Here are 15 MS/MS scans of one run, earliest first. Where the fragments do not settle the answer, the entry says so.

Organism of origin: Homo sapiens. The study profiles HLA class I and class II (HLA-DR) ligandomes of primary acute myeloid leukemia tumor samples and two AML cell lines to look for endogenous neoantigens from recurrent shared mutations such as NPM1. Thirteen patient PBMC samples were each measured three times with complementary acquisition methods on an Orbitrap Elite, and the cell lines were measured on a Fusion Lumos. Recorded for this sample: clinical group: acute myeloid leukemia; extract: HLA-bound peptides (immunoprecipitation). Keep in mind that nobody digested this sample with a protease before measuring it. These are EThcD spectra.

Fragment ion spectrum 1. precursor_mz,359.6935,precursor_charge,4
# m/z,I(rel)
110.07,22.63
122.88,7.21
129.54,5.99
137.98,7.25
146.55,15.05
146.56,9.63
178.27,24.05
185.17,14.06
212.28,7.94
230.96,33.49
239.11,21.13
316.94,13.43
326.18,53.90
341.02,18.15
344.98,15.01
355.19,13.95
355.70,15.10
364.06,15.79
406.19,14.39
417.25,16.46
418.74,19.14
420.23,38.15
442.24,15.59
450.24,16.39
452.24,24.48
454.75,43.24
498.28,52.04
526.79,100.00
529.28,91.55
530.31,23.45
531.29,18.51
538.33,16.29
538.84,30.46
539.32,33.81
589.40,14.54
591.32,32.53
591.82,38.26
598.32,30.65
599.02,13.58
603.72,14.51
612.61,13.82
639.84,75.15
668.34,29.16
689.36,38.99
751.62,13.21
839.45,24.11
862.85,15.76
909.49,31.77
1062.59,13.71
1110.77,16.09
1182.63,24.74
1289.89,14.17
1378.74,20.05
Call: no confident match

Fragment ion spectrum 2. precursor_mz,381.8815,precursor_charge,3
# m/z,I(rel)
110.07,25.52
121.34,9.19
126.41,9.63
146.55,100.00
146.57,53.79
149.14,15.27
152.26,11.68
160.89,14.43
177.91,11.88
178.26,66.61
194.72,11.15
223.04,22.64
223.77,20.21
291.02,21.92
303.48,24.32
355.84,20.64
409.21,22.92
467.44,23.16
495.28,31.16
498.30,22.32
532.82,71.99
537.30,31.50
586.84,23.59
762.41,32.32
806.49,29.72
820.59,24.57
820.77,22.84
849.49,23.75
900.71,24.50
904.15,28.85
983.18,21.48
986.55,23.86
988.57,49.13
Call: no peptide assigned

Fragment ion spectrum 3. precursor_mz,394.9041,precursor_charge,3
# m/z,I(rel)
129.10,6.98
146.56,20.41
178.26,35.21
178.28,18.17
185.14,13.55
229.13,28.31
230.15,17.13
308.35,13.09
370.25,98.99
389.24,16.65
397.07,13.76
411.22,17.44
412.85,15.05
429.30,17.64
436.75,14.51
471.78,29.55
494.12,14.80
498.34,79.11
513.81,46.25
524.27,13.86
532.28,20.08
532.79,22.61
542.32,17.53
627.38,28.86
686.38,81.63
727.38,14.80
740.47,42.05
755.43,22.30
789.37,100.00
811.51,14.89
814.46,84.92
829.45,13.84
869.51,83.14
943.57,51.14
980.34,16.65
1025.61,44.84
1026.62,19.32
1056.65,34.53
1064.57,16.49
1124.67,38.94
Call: none found

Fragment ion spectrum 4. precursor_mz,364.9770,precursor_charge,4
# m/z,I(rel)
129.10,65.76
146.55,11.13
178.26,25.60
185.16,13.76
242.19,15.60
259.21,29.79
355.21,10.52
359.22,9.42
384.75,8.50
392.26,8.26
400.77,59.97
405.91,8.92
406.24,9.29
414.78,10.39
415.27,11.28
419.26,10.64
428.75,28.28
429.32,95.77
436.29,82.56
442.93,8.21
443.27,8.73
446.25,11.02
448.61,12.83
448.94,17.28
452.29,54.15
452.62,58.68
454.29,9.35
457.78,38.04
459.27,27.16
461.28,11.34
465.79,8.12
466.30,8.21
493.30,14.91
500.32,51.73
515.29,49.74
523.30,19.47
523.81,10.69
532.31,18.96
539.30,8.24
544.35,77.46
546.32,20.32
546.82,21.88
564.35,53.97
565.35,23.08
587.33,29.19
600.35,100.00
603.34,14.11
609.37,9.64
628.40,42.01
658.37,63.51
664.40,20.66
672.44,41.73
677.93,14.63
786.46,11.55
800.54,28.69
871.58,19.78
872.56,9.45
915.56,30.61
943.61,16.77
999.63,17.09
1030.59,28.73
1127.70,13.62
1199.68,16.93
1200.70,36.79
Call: no reliable match

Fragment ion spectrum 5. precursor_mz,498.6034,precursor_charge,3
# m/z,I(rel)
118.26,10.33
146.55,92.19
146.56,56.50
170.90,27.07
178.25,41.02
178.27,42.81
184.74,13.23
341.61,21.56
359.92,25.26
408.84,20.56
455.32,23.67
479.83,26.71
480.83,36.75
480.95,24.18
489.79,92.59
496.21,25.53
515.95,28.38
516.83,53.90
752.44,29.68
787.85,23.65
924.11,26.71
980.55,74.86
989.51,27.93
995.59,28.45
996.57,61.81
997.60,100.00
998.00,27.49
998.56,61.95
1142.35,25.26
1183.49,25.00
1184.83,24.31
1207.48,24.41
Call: not identified

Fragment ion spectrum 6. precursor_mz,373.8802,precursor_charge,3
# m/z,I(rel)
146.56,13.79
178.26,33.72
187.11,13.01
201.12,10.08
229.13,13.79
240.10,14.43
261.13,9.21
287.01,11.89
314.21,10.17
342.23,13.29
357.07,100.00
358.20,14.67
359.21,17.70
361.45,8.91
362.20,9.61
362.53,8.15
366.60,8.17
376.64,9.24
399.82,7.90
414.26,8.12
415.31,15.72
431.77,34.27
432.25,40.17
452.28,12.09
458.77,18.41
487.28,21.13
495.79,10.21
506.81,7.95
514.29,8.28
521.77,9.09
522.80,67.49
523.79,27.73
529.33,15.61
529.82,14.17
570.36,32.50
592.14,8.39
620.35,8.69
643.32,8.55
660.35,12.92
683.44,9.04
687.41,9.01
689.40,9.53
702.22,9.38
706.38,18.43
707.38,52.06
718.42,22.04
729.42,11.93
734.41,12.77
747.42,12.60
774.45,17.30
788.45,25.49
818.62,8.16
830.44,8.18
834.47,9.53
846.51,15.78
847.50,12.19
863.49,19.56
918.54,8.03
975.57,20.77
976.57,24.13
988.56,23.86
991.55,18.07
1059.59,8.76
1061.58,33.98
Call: EQYIRRLAA 99%
Fragment matches: 240.10 -> b2-H2O, 342.23 -> z6^2, 414.26 -> z4, 431.77 -> y7^2, 432.25 -> c6^2, 487.28 -> y8-NH3^2, 570.36 -> z5, 683.44 -> z6, 706.38 -> c5-H, 707.38 -> c5, 846.51 -> z7, 863.49 -> c6, 975.57 -> c7-H, 976.57 -> c7

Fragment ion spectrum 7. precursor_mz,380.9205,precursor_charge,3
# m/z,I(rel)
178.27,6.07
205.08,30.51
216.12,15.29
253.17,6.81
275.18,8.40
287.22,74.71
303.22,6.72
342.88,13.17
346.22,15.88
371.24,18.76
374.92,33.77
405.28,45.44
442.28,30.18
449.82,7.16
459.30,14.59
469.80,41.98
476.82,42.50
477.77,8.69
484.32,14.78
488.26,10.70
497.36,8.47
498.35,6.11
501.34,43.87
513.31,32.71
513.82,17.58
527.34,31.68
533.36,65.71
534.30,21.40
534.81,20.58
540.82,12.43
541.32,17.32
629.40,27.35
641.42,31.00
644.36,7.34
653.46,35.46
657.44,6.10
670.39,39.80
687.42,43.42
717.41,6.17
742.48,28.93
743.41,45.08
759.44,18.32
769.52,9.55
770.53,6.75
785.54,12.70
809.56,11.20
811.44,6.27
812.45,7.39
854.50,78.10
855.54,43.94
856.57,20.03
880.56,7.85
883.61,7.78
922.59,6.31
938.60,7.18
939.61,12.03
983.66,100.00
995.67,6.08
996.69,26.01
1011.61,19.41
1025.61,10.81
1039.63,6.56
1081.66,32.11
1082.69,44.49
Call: ELIKQIIKR 99%
Fragment matches: 303.22 -> y2, 374.92 -> parent-H2O^3, 449.82 -> y7^2, 498.35 -> z8^2, 501.34 -> c4, 629.40 -> c5, 641.42 -> z5, 657.44 -> y5, 742.48 -> c6, 769.52 -> z6, 770.53 -> z6+H, 785.54 -> y6, 883.61 -> z7+H, 983.66 -> c8, 995.67 -> z8, 996.69 -> z8+H

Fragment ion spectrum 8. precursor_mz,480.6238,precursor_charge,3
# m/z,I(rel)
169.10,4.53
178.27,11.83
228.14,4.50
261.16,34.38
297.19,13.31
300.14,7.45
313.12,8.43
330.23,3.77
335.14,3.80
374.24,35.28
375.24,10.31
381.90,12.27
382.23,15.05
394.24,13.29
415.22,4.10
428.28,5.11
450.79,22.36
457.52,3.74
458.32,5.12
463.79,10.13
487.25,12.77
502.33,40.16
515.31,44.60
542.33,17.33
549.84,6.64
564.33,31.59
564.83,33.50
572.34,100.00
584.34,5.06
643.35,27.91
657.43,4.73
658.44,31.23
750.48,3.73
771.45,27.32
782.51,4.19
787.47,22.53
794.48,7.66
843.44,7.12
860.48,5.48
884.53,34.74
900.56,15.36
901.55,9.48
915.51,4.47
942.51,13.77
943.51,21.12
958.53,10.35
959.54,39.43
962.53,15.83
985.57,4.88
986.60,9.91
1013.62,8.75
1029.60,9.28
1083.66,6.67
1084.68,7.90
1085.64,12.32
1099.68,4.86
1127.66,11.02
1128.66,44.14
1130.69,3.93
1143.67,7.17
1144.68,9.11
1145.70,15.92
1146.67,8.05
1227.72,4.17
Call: unknown

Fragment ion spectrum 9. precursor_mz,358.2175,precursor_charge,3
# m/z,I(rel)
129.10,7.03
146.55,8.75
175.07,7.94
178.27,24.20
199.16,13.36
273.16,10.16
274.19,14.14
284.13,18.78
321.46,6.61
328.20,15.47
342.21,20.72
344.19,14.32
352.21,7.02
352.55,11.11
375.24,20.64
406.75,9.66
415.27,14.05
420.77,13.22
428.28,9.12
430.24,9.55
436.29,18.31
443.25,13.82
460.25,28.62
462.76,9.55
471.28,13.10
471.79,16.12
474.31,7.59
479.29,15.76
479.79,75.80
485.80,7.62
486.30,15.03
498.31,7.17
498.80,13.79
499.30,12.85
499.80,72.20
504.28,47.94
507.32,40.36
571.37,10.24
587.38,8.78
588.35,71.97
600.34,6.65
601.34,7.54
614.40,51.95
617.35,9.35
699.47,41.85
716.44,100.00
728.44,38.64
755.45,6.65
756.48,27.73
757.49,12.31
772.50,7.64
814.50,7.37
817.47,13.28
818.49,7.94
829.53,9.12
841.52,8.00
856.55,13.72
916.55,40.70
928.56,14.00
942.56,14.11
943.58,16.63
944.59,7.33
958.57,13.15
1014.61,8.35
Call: QSINKKLEL 98%
Fragment matches: 352.21 -> parent-H2O^3, 406.75 -> b7^2, 415.27 -> c7^2, 420.77 -> y7-NH3^2, 460.25 -> c4, 462.76 -> b8-NH3^2, 471.28 -> b8^2, 479.79 -> c8^2, 486.30 -> z4, 588.35 -> c5, 614.40 -> z5, 716.44 -> c6, 728.44 -> z6, 829.53 -> c7, 841.52 -> z7, 928.56 -> z8, 944.59 -> y8, 958.57 -> c8

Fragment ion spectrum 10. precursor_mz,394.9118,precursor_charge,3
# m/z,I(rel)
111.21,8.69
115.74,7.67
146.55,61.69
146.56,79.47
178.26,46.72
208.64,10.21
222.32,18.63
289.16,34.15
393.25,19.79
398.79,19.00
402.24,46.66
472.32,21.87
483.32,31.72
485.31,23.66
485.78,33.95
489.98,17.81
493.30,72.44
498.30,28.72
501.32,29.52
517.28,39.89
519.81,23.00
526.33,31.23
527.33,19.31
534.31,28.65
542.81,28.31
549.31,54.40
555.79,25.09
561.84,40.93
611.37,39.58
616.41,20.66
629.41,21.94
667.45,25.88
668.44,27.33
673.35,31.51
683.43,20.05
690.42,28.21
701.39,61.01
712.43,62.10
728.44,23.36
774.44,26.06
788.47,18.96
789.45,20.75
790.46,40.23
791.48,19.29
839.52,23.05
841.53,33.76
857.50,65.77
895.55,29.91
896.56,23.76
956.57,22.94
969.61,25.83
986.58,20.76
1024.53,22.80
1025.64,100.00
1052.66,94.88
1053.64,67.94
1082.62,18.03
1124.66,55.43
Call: DIILTLPKNR 95%
Fragment matches: 289.16 -> y2, 472.32 -> c4, 498.30 -> z4, 526.33 -> z9^2, 611.37 -> z5, 712.43 -> z6, 728.44 -> y6, 841.53 -> y7, 1025.64 -> c9

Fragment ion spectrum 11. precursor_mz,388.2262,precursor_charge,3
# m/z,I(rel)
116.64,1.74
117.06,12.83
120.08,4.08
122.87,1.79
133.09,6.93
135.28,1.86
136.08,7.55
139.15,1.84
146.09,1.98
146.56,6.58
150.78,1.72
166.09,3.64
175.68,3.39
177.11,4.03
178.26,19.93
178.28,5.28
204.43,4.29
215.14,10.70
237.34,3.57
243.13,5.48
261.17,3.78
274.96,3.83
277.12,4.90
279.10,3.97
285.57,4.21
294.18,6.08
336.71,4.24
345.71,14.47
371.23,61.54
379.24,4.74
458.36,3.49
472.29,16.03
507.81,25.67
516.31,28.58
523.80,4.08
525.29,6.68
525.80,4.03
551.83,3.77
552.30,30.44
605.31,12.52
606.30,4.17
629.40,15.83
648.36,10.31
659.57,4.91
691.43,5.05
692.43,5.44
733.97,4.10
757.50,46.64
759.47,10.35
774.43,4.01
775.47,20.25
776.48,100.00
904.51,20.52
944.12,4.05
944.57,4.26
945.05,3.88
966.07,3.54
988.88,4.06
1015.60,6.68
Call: LEQKLKWAF 98%
Fragment matches: 120.08 -> immonium F, 166.09 -> y1, 215.14 -> a2, 243.13 -> b2, 472.29 -> c7^2, 507.81 -> c8^2, 516.31 -> c4, 525.29 -> y8^2, 629.40 -> c5, 648.36 -> z5, 757.50 -> c6, 904.51 -> z7

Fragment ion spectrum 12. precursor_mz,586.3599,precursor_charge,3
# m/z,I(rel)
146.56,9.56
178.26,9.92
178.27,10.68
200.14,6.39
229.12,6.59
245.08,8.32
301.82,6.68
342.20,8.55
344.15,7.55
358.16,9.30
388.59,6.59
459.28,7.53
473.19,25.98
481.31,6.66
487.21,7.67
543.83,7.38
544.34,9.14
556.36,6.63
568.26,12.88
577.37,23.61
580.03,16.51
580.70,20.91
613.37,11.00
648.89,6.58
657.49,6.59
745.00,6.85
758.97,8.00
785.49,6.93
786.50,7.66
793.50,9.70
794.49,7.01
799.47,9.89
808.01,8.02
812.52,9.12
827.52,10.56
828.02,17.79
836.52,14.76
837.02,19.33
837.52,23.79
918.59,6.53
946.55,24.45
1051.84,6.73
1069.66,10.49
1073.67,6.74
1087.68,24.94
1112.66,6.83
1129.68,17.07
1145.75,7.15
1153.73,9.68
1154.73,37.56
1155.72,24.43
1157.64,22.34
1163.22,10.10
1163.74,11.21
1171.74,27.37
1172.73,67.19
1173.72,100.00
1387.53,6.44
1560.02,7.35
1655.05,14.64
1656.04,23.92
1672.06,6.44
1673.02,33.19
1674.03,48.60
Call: none found

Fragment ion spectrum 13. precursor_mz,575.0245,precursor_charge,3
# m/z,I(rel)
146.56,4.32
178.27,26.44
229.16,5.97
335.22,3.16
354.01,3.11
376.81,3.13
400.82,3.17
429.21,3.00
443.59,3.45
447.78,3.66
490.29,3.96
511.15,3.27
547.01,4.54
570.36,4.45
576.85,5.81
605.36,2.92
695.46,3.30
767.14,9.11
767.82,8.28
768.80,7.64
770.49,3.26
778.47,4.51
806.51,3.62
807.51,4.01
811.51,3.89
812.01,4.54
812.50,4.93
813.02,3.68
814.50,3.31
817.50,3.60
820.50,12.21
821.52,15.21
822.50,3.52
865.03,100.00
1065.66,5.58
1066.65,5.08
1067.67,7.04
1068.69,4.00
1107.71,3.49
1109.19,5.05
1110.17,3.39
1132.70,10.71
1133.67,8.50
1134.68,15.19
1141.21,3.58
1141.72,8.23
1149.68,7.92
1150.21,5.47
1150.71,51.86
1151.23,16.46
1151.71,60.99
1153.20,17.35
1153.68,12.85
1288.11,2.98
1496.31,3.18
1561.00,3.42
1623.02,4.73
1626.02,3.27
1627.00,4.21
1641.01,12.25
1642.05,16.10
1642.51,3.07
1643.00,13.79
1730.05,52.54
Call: not identified

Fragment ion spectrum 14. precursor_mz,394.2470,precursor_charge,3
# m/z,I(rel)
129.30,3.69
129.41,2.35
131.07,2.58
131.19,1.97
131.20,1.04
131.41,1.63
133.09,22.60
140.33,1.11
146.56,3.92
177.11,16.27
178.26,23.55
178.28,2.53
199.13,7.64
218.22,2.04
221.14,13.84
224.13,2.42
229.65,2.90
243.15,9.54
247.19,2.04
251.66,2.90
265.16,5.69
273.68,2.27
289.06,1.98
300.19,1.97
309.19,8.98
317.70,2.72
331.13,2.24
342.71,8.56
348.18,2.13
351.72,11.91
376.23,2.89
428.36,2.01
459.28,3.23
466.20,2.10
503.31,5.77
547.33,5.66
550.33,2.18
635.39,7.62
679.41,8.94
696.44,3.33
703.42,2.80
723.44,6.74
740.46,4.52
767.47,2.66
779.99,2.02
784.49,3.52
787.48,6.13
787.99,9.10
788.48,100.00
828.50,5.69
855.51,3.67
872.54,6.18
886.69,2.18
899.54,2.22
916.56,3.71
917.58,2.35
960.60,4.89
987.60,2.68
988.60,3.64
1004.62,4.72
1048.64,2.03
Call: no reliable match

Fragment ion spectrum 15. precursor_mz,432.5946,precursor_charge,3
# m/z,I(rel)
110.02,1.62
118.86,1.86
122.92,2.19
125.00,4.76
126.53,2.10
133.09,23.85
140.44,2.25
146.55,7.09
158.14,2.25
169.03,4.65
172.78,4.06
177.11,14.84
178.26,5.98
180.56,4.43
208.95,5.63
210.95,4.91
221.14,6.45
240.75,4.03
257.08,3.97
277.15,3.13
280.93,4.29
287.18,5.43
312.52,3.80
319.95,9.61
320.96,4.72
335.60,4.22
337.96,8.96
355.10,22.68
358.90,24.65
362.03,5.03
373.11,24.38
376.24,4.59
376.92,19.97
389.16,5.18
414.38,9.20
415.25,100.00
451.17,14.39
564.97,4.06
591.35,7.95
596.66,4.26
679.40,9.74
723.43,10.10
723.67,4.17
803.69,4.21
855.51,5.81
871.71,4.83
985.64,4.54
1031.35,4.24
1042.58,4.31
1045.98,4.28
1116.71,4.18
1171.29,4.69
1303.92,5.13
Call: no peptide assigned